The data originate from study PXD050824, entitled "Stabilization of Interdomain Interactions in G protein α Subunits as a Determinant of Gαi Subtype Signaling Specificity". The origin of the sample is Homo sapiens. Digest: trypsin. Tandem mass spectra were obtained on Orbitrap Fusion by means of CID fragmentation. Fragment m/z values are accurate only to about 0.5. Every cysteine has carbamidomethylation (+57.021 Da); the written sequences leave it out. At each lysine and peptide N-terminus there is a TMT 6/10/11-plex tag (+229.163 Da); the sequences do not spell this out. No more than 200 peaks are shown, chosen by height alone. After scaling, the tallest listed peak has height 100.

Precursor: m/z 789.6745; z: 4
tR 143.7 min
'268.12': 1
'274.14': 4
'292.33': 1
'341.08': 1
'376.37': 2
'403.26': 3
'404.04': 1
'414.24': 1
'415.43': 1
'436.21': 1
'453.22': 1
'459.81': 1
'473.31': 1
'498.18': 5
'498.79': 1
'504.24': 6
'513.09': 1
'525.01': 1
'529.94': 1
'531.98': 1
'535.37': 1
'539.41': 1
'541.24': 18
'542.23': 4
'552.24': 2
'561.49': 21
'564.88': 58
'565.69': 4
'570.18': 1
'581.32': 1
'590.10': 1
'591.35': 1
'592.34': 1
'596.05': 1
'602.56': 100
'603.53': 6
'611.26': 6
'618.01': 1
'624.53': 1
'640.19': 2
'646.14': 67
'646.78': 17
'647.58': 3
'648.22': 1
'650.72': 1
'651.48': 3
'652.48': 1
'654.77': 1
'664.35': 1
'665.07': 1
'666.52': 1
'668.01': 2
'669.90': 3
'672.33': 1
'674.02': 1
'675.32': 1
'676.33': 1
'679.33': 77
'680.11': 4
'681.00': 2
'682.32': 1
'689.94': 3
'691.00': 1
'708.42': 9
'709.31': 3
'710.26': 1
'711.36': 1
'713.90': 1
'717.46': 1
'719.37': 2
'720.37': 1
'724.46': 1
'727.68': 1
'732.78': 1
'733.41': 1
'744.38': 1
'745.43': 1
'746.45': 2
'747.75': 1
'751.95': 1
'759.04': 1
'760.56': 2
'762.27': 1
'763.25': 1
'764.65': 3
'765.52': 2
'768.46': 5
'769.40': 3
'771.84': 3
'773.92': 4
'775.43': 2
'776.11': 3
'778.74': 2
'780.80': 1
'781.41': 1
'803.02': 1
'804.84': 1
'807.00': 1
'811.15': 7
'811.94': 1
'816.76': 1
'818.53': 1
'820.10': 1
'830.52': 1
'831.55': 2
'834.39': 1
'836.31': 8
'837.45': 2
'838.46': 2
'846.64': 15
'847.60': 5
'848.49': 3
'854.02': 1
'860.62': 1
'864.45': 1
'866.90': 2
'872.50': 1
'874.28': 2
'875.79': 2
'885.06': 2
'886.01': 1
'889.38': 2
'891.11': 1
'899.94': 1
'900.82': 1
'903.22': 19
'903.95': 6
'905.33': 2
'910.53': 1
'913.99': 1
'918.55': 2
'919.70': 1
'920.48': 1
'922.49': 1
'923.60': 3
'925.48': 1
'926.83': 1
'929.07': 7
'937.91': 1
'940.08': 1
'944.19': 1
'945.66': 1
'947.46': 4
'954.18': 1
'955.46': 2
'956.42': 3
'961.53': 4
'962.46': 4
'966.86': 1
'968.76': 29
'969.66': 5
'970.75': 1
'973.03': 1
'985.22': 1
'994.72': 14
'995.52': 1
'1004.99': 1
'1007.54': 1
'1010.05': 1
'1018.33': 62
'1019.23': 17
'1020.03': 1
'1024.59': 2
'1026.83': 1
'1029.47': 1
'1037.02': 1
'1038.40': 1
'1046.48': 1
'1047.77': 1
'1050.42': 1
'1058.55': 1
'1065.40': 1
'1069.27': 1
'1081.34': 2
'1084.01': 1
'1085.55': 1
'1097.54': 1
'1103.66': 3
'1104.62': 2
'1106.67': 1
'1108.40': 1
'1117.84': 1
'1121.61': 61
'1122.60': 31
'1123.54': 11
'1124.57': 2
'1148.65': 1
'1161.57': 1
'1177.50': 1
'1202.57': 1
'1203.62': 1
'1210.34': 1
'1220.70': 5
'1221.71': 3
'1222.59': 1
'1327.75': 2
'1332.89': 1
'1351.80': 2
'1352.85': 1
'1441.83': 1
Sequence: NHVQPYIPSILEALMVPTSQGFTEVR (prob. 99%)
PTMs: only the fixed ones | Chemical formula: C140[13C]4H228N35[15N]O41S | Error: +0.0 ppm | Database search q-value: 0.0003 | Protein match: Protein Niban 2 (NIBAN2, Q96TA1) | Neutral mass: 3154.669 Da | Order taken from the database: N1-I7, P8-I10, L11-E12, Q20-G21, V25-R26
Peak identities:
- 274.14: y2
- 403.26: y3
- 504.24: y4
- 541.24: b7++
- 561.49: y10++
- 651.48: y5
- 652.48: y5 isotope
- 689.94: b10++
- 708.42: y6 or b4
- 768.46: y14++
- 811.15: b12++
- 836.31: y7
- 837.45: y7 isotope
- 846.64: b13++
- 903.22: b14++
- 923.60: y8
- 968.76: b15++
- 1018.33: b16++
- 1024.59: y9
- 1103.66: y10-H2O
- 1104.62: y10-H2O isotope
- 1121.61: y10
- 1122.60: y10 isotope
- 1220.70: y11
- 1221.71: y11 isotope